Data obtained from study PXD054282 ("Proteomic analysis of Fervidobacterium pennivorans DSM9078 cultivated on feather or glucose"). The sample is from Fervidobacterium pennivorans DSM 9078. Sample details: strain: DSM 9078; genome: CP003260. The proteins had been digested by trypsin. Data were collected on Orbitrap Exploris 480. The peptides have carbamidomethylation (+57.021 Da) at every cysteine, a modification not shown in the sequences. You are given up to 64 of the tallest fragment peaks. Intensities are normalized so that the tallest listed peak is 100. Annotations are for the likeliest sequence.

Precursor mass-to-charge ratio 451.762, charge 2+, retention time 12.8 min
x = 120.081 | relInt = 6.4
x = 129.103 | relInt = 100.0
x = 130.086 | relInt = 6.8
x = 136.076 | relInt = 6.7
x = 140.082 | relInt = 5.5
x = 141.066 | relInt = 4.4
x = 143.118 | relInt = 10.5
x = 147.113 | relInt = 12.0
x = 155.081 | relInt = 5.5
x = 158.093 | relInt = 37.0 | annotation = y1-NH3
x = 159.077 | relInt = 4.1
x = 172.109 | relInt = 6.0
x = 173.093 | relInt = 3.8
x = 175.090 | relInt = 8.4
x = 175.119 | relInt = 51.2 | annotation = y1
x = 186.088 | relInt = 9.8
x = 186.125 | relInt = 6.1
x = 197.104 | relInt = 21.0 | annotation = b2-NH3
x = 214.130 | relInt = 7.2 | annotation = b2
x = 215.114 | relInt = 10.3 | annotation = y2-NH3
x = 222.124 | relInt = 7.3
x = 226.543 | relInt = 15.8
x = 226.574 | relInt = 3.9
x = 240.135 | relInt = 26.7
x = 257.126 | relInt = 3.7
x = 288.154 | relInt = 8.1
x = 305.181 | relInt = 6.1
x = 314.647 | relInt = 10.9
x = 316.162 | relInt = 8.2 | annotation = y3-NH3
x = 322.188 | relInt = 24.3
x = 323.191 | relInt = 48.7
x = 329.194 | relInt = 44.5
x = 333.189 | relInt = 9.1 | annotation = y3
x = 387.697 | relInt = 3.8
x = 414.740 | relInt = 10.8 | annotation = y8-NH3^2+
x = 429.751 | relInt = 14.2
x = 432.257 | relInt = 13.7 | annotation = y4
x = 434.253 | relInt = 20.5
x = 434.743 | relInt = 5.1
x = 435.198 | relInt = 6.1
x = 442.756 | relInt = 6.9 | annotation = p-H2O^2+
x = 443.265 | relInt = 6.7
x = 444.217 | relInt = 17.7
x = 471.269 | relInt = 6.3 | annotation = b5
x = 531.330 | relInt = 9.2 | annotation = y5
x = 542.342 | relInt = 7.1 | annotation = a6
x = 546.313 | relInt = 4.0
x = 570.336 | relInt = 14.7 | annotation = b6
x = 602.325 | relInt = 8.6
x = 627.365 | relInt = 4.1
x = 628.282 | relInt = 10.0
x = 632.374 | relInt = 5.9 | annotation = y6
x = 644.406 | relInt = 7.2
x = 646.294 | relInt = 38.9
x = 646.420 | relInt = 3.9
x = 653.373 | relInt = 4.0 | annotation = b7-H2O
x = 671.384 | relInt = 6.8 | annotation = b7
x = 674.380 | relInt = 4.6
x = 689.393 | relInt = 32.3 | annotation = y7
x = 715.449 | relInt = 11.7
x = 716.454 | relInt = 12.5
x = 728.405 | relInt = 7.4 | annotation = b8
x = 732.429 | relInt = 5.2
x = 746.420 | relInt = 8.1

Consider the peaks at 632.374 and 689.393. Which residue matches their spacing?
The separation is 57.019, consistent with glycine (G) at residue mass 57.021.

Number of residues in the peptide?
Its length is 9 residues.

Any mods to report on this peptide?
No, nothing to report.

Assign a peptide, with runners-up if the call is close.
{"GRGTVVTGR": 0.99}

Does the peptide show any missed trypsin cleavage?
No cut occurred after R2, so the count is 1.

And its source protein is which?
Elongation factor Tu (tuf, H9UD99), residues 226 to 234.

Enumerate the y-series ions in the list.
y1, y3, y4, y5, y6 and y7.